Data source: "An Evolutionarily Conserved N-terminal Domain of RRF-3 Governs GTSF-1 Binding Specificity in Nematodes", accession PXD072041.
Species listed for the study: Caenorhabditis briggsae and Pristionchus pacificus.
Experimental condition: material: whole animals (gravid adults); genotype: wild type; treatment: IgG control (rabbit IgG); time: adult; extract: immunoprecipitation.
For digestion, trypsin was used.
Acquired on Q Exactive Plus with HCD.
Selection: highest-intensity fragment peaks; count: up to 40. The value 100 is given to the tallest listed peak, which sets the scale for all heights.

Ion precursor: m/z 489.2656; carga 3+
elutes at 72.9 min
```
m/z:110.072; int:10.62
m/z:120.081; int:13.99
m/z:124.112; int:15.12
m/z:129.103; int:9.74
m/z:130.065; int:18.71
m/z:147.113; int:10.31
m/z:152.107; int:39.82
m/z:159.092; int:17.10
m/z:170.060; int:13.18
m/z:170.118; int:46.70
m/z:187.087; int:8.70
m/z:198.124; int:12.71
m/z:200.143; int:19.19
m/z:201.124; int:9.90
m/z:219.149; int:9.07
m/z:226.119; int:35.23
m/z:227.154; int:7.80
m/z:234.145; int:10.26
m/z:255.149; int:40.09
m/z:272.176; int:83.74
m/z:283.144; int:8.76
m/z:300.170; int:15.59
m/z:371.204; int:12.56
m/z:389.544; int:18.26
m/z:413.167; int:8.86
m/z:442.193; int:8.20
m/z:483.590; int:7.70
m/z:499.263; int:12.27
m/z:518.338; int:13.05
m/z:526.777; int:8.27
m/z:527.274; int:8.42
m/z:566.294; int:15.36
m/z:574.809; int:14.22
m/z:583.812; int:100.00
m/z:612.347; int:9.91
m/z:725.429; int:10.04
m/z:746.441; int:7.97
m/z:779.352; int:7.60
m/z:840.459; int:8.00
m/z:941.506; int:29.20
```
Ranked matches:
  WLPQTDLLQHSK (99%)
PTMs: none
Calculated monoisotopic mass: 1464.7725 Da
Intensity explained: 60%
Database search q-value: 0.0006
Fragment assignments: 110.072 [imm. H]; 129.103 [y1-H2O]; 147.113 [y1]; 159.092 [imm. W]; 198.124 [int(PQ-CO)]; 226.119 [int(PQ)]; 234.145 [y2]; 272.176 [a2]; 300.170 [b2]; 371.204 [y3]; 389.544 [y10(3+)]; 442.193 [int(PQTD)]; 483.590 [prec-NH3(3+)]; 499.263 [y4]; 526.777 [y9-NH3(2+)]; 527.274 [y9-NH3(2+) iso1]; 574.809 [y10-H2O(2+)]; 583.812 [y10(2+)]; 612.347 [y5]; 725.429 [y6]; 840.459 [y7]; 941.506 [y8]